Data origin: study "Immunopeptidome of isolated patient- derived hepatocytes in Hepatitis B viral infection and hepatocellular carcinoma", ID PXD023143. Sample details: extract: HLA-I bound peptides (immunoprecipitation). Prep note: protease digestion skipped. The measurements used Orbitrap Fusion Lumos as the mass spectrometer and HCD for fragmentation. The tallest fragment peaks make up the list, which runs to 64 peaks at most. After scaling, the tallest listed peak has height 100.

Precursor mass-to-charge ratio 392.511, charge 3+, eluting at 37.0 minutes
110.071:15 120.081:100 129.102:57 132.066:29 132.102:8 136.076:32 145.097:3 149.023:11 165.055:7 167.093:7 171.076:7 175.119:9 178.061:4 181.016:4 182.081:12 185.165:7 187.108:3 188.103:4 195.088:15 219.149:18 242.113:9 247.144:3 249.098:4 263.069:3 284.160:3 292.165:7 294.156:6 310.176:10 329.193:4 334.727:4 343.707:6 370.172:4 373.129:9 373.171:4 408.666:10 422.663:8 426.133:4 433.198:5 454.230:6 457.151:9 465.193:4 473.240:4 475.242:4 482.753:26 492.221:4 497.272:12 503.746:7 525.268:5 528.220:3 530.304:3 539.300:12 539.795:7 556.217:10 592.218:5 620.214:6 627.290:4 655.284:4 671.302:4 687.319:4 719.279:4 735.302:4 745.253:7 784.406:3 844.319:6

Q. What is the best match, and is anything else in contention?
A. FVGHM(ox)DYKY
ID confidence: 99%

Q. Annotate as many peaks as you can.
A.
110.07,imm H
120.08,imm F
136.08,imm Y
182.08,y1
219.15,a2
247.14,b2
292.17,y2-H2O
294.16,internal-VGH
310.18,y2
426.13,internal-M(ox)DY
433.20,y7-CH4SO(2+)
457.15,internal-GHM(ox)D
465.19,y7(2+)
473.24,y3
671.30,y5-CH4SO
735.30,y5

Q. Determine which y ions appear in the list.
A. y1, y2, y3, y5 and y7.

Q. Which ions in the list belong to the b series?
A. b2.